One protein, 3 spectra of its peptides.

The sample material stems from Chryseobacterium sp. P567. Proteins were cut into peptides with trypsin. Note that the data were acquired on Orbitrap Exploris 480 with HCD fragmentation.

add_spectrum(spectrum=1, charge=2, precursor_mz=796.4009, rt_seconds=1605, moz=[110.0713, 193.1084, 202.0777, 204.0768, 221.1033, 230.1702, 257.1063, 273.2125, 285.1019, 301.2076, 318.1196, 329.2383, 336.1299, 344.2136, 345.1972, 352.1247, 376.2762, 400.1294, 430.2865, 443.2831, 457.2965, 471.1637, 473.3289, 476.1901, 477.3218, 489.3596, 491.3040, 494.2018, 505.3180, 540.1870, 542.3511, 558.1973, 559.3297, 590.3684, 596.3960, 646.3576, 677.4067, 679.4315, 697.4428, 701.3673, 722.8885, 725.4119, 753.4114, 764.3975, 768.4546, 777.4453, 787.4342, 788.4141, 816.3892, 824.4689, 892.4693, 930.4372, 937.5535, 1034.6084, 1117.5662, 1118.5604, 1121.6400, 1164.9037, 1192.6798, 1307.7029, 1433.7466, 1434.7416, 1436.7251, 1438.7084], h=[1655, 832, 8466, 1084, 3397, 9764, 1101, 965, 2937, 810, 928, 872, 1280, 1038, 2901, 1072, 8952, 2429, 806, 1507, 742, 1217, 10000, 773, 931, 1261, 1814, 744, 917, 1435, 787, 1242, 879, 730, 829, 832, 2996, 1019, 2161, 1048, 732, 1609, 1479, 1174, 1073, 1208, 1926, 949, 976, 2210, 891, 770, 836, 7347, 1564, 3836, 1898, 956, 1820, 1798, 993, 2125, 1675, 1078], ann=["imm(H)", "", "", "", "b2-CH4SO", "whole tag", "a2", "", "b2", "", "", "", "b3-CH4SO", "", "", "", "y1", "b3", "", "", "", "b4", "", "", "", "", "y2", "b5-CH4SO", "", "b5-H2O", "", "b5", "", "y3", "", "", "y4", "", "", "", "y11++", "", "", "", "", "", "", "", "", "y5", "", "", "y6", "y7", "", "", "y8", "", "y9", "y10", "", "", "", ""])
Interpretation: M(+15.99)HDASPLFSVDK(+229.16)
Assignment confidence: very strong, 99%
Could also be: nothing close

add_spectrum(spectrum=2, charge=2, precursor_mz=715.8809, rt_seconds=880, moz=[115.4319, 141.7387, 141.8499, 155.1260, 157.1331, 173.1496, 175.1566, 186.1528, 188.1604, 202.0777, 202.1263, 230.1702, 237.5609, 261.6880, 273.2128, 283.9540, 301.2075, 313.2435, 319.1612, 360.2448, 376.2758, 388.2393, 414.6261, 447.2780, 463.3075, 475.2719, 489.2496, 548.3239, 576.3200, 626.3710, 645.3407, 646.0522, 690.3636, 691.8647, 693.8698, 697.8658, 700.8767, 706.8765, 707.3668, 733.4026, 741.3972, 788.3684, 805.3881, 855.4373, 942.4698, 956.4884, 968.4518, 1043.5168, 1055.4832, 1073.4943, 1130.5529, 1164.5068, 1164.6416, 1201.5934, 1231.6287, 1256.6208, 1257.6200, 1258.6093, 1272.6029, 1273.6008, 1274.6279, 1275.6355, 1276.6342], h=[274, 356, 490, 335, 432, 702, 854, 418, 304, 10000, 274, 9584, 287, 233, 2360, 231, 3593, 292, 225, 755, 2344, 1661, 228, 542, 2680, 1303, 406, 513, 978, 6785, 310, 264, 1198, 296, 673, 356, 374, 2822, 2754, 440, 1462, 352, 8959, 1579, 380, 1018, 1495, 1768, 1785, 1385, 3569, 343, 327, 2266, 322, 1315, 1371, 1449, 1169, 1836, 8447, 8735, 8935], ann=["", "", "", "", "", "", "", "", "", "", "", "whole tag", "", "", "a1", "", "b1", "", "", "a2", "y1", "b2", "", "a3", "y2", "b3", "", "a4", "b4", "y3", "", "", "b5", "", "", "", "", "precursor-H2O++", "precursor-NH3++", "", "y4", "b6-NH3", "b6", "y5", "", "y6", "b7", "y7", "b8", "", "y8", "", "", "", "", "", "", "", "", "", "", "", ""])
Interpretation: (+229.16)-ASSTNDYSK(+229.16)
Assignment confidence: very strong, 99%
Could also be: nothing close

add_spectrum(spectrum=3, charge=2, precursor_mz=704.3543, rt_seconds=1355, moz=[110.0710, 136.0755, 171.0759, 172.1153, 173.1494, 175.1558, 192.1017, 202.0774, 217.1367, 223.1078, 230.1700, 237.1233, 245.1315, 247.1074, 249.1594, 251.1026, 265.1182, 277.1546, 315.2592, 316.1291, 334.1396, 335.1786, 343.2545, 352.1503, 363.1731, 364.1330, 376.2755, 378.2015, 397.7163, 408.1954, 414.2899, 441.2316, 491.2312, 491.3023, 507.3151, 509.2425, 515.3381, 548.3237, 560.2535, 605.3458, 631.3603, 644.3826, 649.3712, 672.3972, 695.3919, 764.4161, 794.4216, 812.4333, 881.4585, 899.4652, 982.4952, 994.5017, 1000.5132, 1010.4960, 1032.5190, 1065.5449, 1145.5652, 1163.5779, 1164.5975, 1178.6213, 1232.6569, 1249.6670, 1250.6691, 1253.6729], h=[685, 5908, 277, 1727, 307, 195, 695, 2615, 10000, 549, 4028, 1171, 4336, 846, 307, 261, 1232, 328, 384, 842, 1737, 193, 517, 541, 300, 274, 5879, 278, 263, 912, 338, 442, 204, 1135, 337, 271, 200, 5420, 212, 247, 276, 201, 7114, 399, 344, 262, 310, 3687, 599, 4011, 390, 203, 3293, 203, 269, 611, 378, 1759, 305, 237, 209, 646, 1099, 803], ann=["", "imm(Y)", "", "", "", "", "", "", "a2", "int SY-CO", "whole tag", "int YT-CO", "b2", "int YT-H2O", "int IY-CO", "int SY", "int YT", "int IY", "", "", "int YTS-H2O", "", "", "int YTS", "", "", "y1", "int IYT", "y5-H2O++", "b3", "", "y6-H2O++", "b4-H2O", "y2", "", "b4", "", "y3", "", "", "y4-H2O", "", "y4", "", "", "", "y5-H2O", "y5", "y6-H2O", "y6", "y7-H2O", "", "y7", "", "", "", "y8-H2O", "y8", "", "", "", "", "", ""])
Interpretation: MIYTSYTGDK(+229.16)
Assignment confidence: very strong, 99%
Could also be: nothing close

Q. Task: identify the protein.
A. S9 family peptidase (EU348_11230, A0A411DMX8, Chryseobacterium indologenes).

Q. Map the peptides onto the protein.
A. MIYTSYTGDK (288-297), ASSTNDYSK (326-334), MHDASPLFSVDK (557-568).

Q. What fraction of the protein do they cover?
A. The sequence coverage is 31 of 677 residues, equal to 5%.